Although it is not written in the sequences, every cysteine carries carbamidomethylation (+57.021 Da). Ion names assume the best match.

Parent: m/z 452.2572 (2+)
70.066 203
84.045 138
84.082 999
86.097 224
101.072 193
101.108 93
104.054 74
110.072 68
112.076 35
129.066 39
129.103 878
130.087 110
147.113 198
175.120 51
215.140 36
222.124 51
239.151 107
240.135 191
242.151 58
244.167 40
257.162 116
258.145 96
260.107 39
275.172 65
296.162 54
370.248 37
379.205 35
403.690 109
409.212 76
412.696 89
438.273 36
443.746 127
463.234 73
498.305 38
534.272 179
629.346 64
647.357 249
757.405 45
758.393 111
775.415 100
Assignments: [(147.113, "y1"), (275.172, "y2"), (463.234, "y4"), (534.272, "y5"), (647.357, "y6"), (775.415, "y7"), (257.162, "b2"), (370.248, "b3"), (498.305, "b5"), (629.346, "b6"), (757.405, "b7"), (379.205, "b7²⁺"), (129.103, "y1-H2O"), (130.087, "y1-NH3"), (258.145, "y2-NH3"), (758.393, "y7-NH3"), (239.151, "b2-H2O"), (240.135, "b2-NH3"), (101.108, "a1"), (443.746, "parent-NH3²⁺"), (129.066, "int AG"), (242.151, "int QI"), (260.107, "int MQ"), (84.045, "Q-NH3 immonium"), (84.082, "K-NH3 immonium"), (86.097, "L/I immonium"), (101.072, "Q immonium"), (104.054, "M immonium")]
Leading candidate: KQIAGMQK
How sure: almost certain
Close rivals: none
Modified residues: none
Elemental formula: C38H70N12O11S
Error: -1.0 ppm
Explained intensity: 85%
Source protein: PTB domain-containing engulfment adapter protein 1 (Gulp1, Q8K2A1)
Residues the ladder does not order: none

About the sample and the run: The biological source of the sample is Mus musculus. Sample conditions: strain: B16F10; material: cells; genotype: stable expression of TurboID-MFN2; extract: streptavidin pull-down of biotinylated proteins. The digest was prepared with trypsin. Instrument and fragmentation method: Q Exactive, HCD.